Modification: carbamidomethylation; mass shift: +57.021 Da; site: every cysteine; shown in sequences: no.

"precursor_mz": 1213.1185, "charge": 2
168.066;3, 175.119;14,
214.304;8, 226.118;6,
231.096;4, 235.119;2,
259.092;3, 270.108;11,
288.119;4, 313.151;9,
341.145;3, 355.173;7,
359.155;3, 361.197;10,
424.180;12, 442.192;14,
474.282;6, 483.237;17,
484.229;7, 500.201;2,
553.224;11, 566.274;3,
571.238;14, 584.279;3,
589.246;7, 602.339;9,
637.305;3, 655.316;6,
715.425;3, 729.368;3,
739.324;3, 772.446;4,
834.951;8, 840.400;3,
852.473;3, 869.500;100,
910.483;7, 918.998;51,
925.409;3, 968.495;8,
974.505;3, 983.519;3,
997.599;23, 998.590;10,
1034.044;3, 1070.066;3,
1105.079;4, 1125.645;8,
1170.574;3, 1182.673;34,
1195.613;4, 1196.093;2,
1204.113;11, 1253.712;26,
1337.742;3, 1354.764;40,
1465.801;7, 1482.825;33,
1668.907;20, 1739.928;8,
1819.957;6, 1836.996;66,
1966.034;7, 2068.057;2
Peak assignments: y1 (175.119); y2 (361.197); y3 (474.282); y4 (602.339); y5 (715.425); y6 (772.446); y7 (869.500); y8 (997.599); y9 (1125.645); y10 (1182.673); y11 (1253.712); y12 (1354.764); y13 (1482.825); y14 (1668.907); y14^2 (834.951); y15 (1739.928); y16 (1836.996); y16^2 (918.998); y17 (1966.034); y17^2 (983.519); y18^2 (1034.044); y20^2 (1105.079); b3 (288.119); b4 (359.155); b6 (589.246); y7-NH3 (852.473); y12-NH3 (1337.742); y13-NH3 (1465.801); y16-NH3 (1819.957); y16-NH3^2 (910.483); y17-H2O^2 (974.505); b3-H2O (270.108); b4-H2O (341.145); b5-H2O (442.192); b6-H2O (571.238); b8-H2O (739.324); b9-H2O (925.409); parent-H2O^2 (1204.113); TE internal (231.096); PAWQ internal (483.237); PAWQT internal (584.279); PAWQTA internal (655.316)
Sequences that fit:
- ESAATEPAWQTAGQKPGLQIWR [99%]
Modified residues: none
Calculated monoisotopic mass: 2424.2186 Da
Matched intensity: 84%
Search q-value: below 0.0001
Neutral mass: 2424.222 Da

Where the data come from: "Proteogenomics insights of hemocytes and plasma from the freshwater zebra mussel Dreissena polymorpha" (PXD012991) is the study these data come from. Source organism: Dreissena polymorpha. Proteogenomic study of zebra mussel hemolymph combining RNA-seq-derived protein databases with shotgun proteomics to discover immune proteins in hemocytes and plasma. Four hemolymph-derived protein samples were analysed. The sample was digested using trypsin. Which instrument? Q Exactive.